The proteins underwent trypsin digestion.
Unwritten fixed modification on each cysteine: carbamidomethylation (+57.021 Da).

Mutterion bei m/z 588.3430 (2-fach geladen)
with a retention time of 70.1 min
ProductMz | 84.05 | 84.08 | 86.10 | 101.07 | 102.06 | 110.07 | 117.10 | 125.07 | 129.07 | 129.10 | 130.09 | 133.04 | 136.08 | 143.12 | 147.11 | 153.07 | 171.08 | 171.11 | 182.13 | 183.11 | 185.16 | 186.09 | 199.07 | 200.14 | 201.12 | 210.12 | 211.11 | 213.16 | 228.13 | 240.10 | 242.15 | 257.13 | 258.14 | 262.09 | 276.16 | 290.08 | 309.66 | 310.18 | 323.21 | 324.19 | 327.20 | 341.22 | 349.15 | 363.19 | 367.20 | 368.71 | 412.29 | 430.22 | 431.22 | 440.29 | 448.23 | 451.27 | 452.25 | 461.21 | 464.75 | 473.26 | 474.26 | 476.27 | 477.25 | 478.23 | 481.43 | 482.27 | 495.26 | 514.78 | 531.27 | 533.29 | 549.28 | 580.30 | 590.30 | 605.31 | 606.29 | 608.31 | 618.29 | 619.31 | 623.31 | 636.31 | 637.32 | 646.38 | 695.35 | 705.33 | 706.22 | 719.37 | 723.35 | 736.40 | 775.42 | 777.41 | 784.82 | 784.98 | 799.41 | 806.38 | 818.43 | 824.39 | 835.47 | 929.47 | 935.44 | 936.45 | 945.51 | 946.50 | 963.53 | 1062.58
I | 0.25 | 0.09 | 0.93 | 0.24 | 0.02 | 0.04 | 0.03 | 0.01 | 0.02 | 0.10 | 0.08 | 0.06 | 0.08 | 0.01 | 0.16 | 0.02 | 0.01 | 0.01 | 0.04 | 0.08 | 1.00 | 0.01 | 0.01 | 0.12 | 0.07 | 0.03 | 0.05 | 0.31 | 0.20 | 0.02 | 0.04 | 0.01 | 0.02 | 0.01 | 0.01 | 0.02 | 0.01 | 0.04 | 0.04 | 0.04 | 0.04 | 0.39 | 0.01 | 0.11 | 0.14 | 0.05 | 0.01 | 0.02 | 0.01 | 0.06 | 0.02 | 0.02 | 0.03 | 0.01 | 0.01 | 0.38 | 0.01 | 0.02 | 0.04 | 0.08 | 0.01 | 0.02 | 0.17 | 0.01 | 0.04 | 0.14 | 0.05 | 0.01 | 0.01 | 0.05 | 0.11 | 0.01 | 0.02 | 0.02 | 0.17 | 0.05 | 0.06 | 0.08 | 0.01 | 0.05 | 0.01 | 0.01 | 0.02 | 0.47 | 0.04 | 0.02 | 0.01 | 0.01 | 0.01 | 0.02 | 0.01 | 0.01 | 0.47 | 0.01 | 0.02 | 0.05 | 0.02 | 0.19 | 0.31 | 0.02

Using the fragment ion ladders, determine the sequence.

Precursor neutral mass is 1174.671 Da (m/z 588.3430, charge state 2+).

y series, reading in from the C-terminus, initial value water plus a proton (19.018):
y1 147.11: +128.09 = K
y2 310.18: +163.07 = Y
y3 367.20: +57.02 = G
y4 495.26: +128.06 = Q
y5 623.31: +128.05 = Q
y6 736.40: +113.09 = L/I
y7 835.47: +99.07 = V
y8 963.53: +128.06 = Q
MH+ minus the last y ion: 212.15 = a gap, perhaps L/I + V

Series: b; read from: N-terminus; start: a proton (1.007):
b2 213.16: +212.15 = a gap, perhaps L/I + V
b3 341.22: +128.06 = Q
b4 440.29: +99.07 = V

Partial sequence: (212.15 Da)QVLQQGYK. Mass does not tell L from I, so L stands for either.

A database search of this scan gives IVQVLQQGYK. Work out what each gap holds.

212.15: IV, 212.152 by calculation
Its calculated mass is 1174.671 Da, and the precursor gives 1174.671.

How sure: 0.99
Annotation: imm. Q-NH3 84.05, imm. K-NH3 84.08, imm. L/I 86.10, imm. Q 101.07, y1-H2O 129.10, y1-NH3 130.09, imm. Y 136.08, y1 147.11, a2 185.16, internal-QG 186.09, internal-VQ-CO 200.14, b2 213.16, internal-VQ 228.13, internal-LQ 242.15, internal-QQ 257.13, y2 310.18, b3-H2O 323.21, b3-NH3 324.19, internal-VQV 327.20, b3 341.22, internal-QGY 349.15, y3 367.20, y6 2+ 368.71, a4 412.29, b4 440.29, y4-NH3 478.23, y8 2+ 482.27, y4 495.26, y5-NH3 606.29, y5 623.31, y6-NH3 719.37, y6 736.40, y7 835.47, y8-NH3 946.50, y8 963.53
Looks chimeric with: RGFSTSSTCEIGLSEK, charge 3, m/z 586.95; its peaks: y2 276.16, y3 363.19, b4 448.23, y4 476.27, y5 533.29, b5 549.28, b6 636.31, y6 646.38, b7 723.35, y7 775.42, b8 824.39